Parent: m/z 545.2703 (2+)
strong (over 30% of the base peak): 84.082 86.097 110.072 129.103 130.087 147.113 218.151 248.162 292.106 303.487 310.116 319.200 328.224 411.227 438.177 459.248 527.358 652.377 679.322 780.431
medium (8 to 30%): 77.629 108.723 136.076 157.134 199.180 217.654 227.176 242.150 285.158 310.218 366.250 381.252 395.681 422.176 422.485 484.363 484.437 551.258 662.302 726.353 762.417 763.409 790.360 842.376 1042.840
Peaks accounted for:
mz,ion
147.11,y1
248.16,y2
411.23,y3
652.38,y5
780.43,y6
459.25,y7++
310.12,b3
438.18,b4
551.26,b5
679.32,b6
842.38,b7
129.10,y1-H2O
130.09,y1-NH3
762.42,y6-H2O
763.41,y6-NH3
292.11,b3-H2O
662.30,b6-NH3
242.15,int QL
84.08,Imm-K-NH3
86.10,Imm-L/I
110.07,Imm-H
136.08,Imm-Y
Peptide: GDHQLQYTK (0.99)
Modified residues: none | Chemical formula: C47H72N14O16 | Calculated mass: 1088.5251 Da | Backbone bonds with an ion: 7 of 8 | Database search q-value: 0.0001 | Order taken from the database: G1-D2

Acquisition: The sample was obtained from Drosophila melanogaster. Conditions of this sample: material: cultured cells; medium: Schneider's Drosophila medium; time: 48 h. The proteins were cleaved with trypsin. These are HCD spectra acquired on Q Exactive HF.